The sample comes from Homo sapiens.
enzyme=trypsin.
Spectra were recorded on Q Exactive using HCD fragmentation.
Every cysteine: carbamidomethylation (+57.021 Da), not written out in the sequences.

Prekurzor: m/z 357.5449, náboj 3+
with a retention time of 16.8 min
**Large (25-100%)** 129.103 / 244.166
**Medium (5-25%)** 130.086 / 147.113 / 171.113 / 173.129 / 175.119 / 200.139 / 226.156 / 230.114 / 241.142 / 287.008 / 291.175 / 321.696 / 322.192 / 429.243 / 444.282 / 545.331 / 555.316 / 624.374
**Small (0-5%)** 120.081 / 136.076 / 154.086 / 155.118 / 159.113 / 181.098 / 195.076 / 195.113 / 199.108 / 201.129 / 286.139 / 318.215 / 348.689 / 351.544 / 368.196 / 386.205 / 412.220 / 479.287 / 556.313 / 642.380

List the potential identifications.
1. AKTQPTSLPK	almost certain

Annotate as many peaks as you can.
y1-H2O (129.103), y1-NH3 (130.086), y1 (147.113), internal-PT-CO (171.113), internal-PT-H2O (181.098), internal-PT (199.108), b2 (200.139), y2-H2O (226.156), internal-TQ (230.114), y2 (244.166), internal-PTS (286.139), y6(2+) (321.696), b7-H2O(2+) (348.689), parent-H2O(3+) (351.544), b4-NH3 (412.220), b4 (429.243), y4 (444.282), y5 (545.331), y6-H2O (624.374), y6 (642.380)

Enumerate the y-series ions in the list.
y1, y2, y4, y5 and y6.

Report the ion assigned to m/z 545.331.
That peak, m/z 545.331, is y5: the last 5 residues (TSLPK), charge 1+.

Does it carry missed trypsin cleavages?
Yes, 1; the enzyme did not cut after K2.

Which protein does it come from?
Microtubule-associated protein 4 (MAP4, P27816), residues 717 to 726.